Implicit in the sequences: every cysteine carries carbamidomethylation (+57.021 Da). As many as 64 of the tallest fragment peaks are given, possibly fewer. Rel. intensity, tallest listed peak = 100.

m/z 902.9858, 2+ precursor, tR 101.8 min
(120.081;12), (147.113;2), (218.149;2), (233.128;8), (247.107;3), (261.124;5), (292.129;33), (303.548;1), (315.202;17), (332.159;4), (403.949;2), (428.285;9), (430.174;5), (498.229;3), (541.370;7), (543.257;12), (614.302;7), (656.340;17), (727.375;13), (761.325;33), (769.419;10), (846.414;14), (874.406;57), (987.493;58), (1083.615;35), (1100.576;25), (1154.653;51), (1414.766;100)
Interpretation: SGFVPYAGD(-h2o)GFALLLPAK (favoured)
Neutral mass: 1803.957 Da
Identified fragments:
(120.081;12) Imm-F, (147.113;2) y1+, (218.149;2) y2+, (233.128;8) internal PY-CO, (247.107;3) ?, (261.124;5) internal PY, (292.129;33) b3+, (303.548;1) ?, (315.202;17) y3+, (332.159;4) internal PYA, (403.949;2) ?, (428.285;9) y4+, (430.174;5) ?, (498.229;3) ?, (541.370;7) y5+, (543.257;12) ?, (614.302;7) ?, (656.340;17) ?, (727.375;13) ?, (761.325;33) ?, (769.419;10) ?, (846.414;14) ?, (874.406;57) ?, (987.493;58) ?, (1083.615;35) y11+, (1100.576;25) ?, (1154.653;51) y12+, (1414.766;100) y14+

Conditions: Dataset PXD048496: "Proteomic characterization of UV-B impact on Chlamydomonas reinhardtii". Taxon: Chlamydomonas reinhardtii. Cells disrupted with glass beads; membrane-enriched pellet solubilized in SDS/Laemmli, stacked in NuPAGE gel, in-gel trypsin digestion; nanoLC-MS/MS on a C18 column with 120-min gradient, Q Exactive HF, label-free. Sample details: material: cells, membrane-enriched pellet; treatment: UV-B; time: 16 h; medium: High Salt Medium. Digestion enzyme: trypsin. The data come from Q Exactive HF.